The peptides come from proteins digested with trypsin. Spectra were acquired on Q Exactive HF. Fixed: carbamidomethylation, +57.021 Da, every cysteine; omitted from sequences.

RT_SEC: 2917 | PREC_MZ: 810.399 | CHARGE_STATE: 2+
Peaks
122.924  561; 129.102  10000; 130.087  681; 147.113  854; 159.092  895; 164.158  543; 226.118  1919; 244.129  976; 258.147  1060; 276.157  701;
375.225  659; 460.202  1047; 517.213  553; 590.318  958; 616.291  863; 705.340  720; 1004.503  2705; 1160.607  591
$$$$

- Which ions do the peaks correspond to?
  147.113 y1 | 276.157 y2 | 375.225 y3 | 590.318 y5 | 705.340 y6 | 1004.503 y8 | 1160.607 y10 | 460.202 b4 | 616.291 b6 | 129.102 y1-H2O | 130.087 y1-NH3 | 258.147 y2-H2O | 244.129 int. DK | 159.092 immonium W

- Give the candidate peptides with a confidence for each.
  TDKDGVWIDSQVEK (prob. 0.99)

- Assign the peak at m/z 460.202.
  m/z 460.202 is due to b4, that is, the first 4 residues (TDKD), charge 1+.

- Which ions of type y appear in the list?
  y1, y2, y3, y5, y6, y8 and y10.